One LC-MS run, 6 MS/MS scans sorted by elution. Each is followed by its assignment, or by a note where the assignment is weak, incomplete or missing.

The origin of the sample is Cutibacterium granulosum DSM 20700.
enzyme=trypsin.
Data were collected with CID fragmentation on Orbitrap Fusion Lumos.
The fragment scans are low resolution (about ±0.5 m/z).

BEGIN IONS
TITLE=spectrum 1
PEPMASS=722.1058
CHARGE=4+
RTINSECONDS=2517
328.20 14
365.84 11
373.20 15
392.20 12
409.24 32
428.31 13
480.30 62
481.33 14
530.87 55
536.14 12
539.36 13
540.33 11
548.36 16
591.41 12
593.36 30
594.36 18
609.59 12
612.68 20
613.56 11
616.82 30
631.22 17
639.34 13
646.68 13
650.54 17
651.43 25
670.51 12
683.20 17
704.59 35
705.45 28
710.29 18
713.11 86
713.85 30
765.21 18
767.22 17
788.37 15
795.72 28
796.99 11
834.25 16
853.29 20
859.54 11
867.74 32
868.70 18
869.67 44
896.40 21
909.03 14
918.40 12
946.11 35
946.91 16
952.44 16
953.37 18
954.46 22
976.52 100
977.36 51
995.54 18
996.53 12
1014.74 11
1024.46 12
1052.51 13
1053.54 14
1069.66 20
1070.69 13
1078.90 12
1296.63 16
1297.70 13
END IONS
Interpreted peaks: y3 409.24 | y4 480.30 | y5 593.36 | y6^2 365.84 | y7 859.54 | y14^2 795.72 | y14^3 530.87 | y15^2 853.29 | y17^2 946.11 | y22^3 788.37 | y24^3 867.74 | b5 639.34 | b8 896.40 | b10 1052.51 | b11^2 591.41 | b12 1296.63 | y3-NH3 392.20 | y13^2 or b15-H2O^2 767.22 | b9 or y18^2 995.54 | y9 or b20-H2O^2 1069.66 | y4 M+1 481.33 | b12 M+1 1297.70
Sequence: VWTHDSIGVGEDGPTHQPIEHLAAYR
Confidence in the match: firm
Monoisotopic mass: 2884.3893 Da
Share of listed intensity explained: 35%
Bonds covered: 13 of 25
Protein match: Transketolase (L860_08060, A0A9X5LSZ4)
Protein positions: 479-504
Taxon: Cutibacterium granulosum
Measured neutral mass: 2884.394 Da
Order not fixed by the main ion series: V1-W2, T3-H4, S6-G8, G13-I19, A24-R26

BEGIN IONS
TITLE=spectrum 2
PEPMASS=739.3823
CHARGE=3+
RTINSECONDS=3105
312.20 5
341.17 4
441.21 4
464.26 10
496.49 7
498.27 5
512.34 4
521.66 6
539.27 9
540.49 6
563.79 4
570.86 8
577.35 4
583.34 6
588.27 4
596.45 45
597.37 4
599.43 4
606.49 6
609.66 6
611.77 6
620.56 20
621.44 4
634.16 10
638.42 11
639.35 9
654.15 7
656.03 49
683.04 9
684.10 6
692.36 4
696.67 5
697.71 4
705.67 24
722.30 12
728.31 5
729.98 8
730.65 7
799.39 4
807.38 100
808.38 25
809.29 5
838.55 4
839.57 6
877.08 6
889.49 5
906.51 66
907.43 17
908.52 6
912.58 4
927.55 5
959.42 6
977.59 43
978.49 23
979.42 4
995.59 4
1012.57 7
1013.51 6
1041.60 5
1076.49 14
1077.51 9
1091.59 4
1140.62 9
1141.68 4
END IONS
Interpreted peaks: y4 464.26 | y5 577.35 | y6 692.36 | y7 807.38 | y8 906.51 | y9 977.59 | y10 1076.49 | y11^2 588.27 | b8 799.39 | b9 912.58 | b10 1041.60 | b11 1140.62 | b11^2 570.86 | b12^2 620.56 | b13^2 656.03 | b14^2 705.67 | b17^2 877.08 | b18^2 927.55 | b5-NH3 or y10^2 539.27 | y7 M+1 808.38 | y8 M+1 907.43 | y9 M+1 978.49 | y10 M+1 1077.51 | b11 M+1 1141.68
Sequence: ALKDQGADLEVVAVN(deam)DLTDTK
Confidence in the match: firm
Monoisotopic mass: 2215.1220 Da
Share of listed intensity explained: 63%
Bonds covered: 11 of 20
Protein match: Glyceraldehyde-3-phosphate dehydrogenase (H641_06730, U1EWK7)
Protein positions: 20-40
Taxon: Cutibacterium granulosum
Measured neutral mass: 2215.125 Da
Order not fixed by the main ion series: A1-D8, D19-K21

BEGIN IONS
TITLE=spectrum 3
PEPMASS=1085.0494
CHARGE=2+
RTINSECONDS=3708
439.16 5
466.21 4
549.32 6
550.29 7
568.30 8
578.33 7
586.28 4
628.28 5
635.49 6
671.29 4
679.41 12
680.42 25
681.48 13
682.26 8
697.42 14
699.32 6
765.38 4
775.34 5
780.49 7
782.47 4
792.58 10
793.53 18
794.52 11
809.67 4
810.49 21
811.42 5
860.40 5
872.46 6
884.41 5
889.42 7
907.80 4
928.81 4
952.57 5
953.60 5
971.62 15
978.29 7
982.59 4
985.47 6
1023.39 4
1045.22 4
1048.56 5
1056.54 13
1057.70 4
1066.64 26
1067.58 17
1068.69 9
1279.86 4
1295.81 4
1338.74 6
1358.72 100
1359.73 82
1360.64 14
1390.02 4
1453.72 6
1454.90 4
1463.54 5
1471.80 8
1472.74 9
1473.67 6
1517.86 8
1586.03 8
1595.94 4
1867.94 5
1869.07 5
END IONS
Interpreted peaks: y9 889.42 | y13 1358.72 | y14 1471.80 | b7 697.42 | b8 810.49 | b18 1867.94 | y8-NH3 775.34 | y9-NH3 872.46 | y14-H2O 1453.72 | b7-H2O 679.41 | b7-NH3 680.42 | b8-NH3 793.53 | a8 782.47 | b8-H2O or y8 792.58 | b7-NH3 M+1 681.48 | b8-NH3 M+1 794.52 | b8 M+1 811.42 | y13 M+1 1359.73 | y14-H2O M+1 1454.90 | y14 M+1 1472.74 | b18 M+1 1869.07
Sequence: NGIGELLIPENEPGSSIM(ox)PGK picked at isotope +1
Confidence in the match: fair
Measured neutral mass: 2168.084 Da (M+1 peak)

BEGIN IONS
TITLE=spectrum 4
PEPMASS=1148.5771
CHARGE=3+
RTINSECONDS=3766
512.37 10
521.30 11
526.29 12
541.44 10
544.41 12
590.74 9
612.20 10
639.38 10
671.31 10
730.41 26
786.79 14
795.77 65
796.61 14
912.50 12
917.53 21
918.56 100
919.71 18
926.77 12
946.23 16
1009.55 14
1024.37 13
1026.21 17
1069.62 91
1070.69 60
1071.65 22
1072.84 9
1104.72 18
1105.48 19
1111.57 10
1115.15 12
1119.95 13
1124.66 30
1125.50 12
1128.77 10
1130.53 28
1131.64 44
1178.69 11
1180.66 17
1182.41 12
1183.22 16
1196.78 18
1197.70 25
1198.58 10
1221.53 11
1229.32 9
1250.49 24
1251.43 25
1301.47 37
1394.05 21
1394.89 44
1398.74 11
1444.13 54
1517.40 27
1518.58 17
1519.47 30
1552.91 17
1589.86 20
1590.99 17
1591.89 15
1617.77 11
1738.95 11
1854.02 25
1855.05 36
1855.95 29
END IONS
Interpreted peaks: y6 730.41 | y9 1069.62 | y19^2 1024.37 | y21^2 1124.66 | y22^2 1182.41 | y23^2 1250.49 | y24^2 1301.47 | y25^2 1394.05 | y26^2 1444.13 | y27^2 1517.40 | y29^2 1617.77 | b9^2 541.44 | b10 1196.78 | b14 1552.91 | b16 1738.95 | b17 1854.02 | y10-H2O 1180.66 | b6-H2O 639.38 | b10-H2O 1178.69 | y9 M+1 1070.69
Sequence: IPSIFVWTHDSIGVGEDGPTHQ(deam)PIEHLAAYR
Confidence in the match: fair
Measured neutral mass: 3442.709 Da

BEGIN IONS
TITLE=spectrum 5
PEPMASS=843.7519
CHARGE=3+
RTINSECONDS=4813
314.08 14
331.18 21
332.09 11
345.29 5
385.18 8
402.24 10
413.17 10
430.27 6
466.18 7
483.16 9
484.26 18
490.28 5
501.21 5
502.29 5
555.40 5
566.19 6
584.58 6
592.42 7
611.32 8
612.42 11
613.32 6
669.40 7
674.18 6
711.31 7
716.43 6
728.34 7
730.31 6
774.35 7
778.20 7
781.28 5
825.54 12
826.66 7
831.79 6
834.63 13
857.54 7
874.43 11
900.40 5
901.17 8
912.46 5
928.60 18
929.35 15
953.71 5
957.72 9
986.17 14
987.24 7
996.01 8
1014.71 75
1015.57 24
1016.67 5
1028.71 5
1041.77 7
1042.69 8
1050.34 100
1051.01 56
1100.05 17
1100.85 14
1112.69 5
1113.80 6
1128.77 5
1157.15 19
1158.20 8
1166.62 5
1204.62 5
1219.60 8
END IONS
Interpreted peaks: y3 345.29 | y5 611.32 | y8 912.46 | y17^2 900.40 | y18^2 929.35 | y20^2 1014.71 | y21^2 1050.34 | y22^2 1100.05 | b3 331.18 | b4 430.27 | b5 501.21 | b8 730.31 | b21^2 1028.71 | b3-NH3 314.08 | b4-NH3 413.17 | b5-H2O 483.16 | b5-NH3 484.26 | a4 402.24
Sequence: TNDVAGDGTTTATVLAQ(deam)AMVHEGLR
Confidence in the match: fair
Next best: TNDVAGDGTTTATVLAQAMVHEGLR picked at isotope +1 - speculative
Measured neutral mass: 2528.234 Da

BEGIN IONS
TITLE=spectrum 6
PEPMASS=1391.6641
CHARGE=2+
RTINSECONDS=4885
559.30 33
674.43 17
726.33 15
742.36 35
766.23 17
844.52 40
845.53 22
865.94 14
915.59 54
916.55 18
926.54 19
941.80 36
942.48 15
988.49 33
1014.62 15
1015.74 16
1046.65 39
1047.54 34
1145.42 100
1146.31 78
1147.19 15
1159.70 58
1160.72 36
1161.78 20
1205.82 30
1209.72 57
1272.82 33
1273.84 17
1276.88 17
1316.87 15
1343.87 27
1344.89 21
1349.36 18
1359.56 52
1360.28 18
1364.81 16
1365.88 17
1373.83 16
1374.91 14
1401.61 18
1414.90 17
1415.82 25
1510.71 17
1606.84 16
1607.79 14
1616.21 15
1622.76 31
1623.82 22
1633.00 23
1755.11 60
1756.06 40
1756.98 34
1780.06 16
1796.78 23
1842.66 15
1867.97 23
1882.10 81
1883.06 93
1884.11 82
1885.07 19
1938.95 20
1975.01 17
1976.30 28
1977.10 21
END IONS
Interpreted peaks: y5 559.30 | y6 674.43 | y8 844.52 | y9 915.59 | y10 1046.65 | y11 1159.70 | y12 1272.82 | y13 1343.87 | y14 1414.90 | y16 1633.00 | y17 1780.06 | b7 742.36 | b15 1622.76 | y8 M+1 845.53 | y9 M+1 916.55 | y11 M+1 1160.72 | y12 M+1 1273.84 | y13 M+1 1344.89 | b15 M+1 1623.82
Sequence: C(cam)PDPSANPYM(ox)AFAAILMAGIDGIQNK picked at isotope +1
Confidence in the match: tentative
Next best: C(cam)PDPSAN(deam)PYM(ox)AFAAILMAGIDGIQNK - speculative
Protein match: Glutamine synthetase (H641_07422, U1F9V5)
Protein positions: 365-390
Taxon: Cutibacterium granulosum
Measured neutral mass: 2781.314 Da (M+1 peak)